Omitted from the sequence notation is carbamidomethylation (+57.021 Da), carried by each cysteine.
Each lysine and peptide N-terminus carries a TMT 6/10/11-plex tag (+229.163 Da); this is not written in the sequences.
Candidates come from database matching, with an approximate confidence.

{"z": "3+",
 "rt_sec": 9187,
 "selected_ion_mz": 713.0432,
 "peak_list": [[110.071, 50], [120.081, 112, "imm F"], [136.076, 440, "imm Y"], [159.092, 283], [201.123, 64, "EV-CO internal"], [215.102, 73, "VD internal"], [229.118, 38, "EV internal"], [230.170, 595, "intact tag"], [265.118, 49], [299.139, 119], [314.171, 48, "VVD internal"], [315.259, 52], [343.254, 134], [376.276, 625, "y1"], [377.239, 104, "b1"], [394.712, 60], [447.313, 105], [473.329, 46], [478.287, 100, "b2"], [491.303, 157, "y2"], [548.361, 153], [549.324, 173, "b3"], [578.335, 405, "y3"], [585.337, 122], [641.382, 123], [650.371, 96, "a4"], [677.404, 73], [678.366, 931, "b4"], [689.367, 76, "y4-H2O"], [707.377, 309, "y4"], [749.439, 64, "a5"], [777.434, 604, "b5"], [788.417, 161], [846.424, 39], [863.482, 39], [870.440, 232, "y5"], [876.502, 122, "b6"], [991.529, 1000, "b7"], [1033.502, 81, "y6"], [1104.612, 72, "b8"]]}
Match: FTAEVVDIYYESDK [99%]
Share of listed intensity explained: 80%
Cleavages seen: 13 of 13
Residues whose order the peaks leave open: none

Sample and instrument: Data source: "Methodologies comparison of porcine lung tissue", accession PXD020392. The material is from Sus scrofa domesticus. Enzymatic digestion was performed using trypsin. Data were collected with HCD fragmentation on Orbitrap Fusion Lumos.